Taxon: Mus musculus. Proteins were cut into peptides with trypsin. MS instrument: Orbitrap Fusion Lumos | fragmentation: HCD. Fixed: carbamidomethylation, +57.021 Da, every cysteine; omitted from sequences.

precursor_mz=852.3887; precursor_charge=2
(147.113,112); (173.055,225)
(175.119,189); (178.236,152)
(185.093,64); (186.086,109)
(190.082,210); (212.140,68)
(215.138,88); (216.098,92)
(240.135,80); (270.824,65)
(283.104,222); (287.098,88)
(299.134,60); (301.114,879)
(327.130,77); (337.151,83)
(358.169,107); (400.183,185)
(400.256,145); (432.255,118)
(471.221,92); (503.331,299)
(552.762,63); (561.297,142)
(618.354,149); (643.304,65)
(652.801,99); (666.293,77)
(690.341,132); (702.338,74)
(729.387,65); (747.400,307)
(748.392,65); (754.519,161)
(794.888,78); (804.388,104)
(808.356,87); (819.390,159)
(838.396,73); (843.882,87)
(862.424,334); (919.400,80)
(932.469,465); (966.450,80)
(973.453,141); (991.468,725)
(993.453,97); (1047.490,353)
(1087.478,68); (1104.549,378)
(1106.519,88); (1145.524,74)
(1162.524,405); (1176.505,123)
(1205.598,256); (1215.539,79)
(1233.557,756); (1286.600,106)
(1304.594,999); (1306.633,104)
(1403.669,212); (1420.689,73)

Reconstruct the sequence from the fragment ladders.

The precursor ion (m/z 852.3887, charge 2+) has a neutral mass of 1702.763 Da.

The y series is read from the C-terminus and starts from water plus a proton (19.018):
y1 147.113: +128.095 = K
y3 432.255: +285.142 = maybe E + R, or V + W; order not shown
y4 561.297: +129.042 = E
y5 690.341: +129.044 = E
y6 819.390: +129.049 = E
y7 932.469: +113.079 = L/I
y8 1047.490: +115.021 = D
y9 1162.524: +115.034 = D
y10 1233.557: +71.033 = A
y11 1304.594: +71.037 = A
y12 1403.669: +99.075 = V
Difference between MH+ and the last y ion: 300.10 = a gap of unknown composition

b series from the N-terminal end, starting value H+ (1.007):
b2 173.055: +172.048 = maybe D + G; order not shown
b3 301.114: +128.059 = Q
b4 400.183: +99.069 = V
b5 471.221: +71.038 = A

The steps fix (172.048 Da)QVAADDLEEE(285.142 Da)K, where a mass stands for residues that they leave open. Any L could be I.

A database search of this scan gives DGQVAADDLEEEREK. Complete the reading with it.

172.048 Da is DG, whose residues add up to 172.048.
285.142 Da is RE, whose residues add up to 285.144.
Calculated mass 1702.765 Da; observed 1702.763 Da.

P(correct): 99%
Peak identities:
y1	147.113
b2	173.055
internal GQ	186.086
b3-H2O	283.104
b3	301.114
b4	400.183
y3	432.255
b5	471.221
y4	561.297
y11++	652.801
y5	690.341
y12++	702.338
y6	819.390
precursor-NH3++	843.882
y7	932.469
y8	1047.490
y9	1162.524
y10-H2O	1215.539
y10	1233.557
y11-H2O	1286.600
y11	1304.594
y12	1403.669